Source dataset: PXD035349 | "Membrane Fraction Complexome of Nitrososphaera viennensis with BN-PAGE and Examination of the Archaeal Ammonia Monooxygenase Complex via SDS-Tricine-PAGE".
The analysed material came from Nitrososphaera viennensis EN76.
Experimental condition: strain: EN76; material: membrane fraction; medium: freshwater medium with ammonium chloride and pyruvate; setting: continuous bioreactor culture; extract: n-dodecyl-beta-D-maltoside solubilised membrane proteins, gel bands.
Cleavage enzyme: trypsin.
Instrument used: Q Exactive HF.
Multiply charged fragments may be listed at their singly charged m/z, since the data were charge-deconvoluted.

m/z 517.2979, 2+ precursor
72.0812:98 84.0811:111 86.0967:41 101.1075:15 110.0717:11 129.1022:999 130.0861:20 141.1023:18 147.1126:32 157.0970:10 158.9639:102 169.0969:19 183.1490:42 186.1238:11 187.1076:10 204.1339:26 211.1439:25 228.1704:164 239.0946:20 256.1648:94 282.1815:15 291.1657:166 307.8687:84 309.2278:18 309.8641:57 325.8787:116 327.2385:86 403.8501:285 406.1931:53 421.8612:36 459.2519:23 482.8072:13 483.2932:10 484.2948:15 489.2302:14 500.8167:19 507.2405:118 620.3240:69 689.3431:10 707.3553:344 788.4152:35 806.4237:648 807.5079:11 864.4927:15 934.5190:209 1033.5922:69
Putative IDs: {"VKVSITDSGK": 0.99}
Monoisotopic mass: 1032.5815 Da
Error: -0.3 ppm
Explained intensity: 77%
Bonds covered: 9 of 9
Protein: histidine kinase (NVIE_001040, A0A060HFY7)
Protein positions: 519-528
Residues whose order the peaks leave open: none
Interpreted peaks: 147.11: y1 | 204.13: y2 | 291.17: y3 | 406.19: y4 | 507.24: y5 | 620.32: y6 | 707.36: y7 | 806.42: y8 | 934.52: y9 | 228.17: b2 | 327.24: b3 | 129.10: y1-H2O | 130.09: y1-NH3 | 186.12: y2-H2O | 187.11: y2-NH3 | 489.23: y5-H2O | 689.34: y7-H2O | 788.42: y8-H2O | 459.25: y9-NH3++ | 211.14: b2-NH3 | 309.23: b3-H2O | 1033.59: precursor | 72.08: imm. V | 84.08: imm. K-NH3 | 86.10: imm. L/I | 101.11: imm. K